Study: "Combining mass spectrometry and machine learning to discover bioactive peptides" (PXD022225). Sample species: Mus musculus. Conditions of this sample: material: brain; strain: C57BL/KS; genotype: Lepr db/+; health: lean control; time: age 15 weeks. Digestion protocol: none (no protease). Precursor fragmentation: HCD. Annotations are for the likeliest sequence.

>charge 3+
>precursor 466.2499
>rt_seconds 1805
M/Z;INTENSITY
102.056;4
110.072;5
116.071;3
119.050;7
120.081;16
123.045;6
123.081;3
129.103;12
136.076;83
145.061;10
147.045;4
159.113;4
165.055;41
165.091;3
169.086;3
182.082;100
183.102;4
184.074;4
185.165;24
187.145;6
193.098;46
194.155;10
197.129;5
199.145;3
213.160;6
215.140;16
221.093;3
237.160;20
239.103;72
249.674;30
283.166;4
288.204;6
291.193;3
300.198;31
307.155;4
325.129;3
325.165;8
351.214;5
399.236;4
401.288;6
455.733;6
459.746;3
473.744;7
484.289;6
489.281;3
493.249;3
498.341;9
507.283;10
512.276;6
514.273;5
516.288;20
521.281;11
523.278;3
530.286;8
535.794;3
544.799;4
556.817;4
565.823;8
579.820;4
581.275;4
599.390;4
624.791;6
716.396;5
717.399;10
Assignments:
m/z 182.082: y1 +Y
m/z 239.103: y2 +G
m/z 399.236: b3 +ELR
m/z 473.744: b8²⁺
m/z 530.286: b9²⁺ +L
m/z 579.820: b10²⁺ +V
m/z 221.093: y2-H2O
m/z 521.281: b9-H2O²⁺
m/z 102.056: a1
m/z 215.140: a2
m/z 136.076: imm. Y
Top candidate: ELRKGM[Oxidation]NTLVGY (fairly confident, 90%)
PTMs: oxidation on M6; Calculated mass: 1395.7180 Da; Matched intensity: 40%; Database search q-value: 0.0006; Protein match: Cytochrome c oxidase subunit 5A, mitochondrial (Cox5a, P12787); Organism: Mus musculus; Observed mass: 1395.728 Da; Order not fixed by the main ion series: E1-R3, K4-T8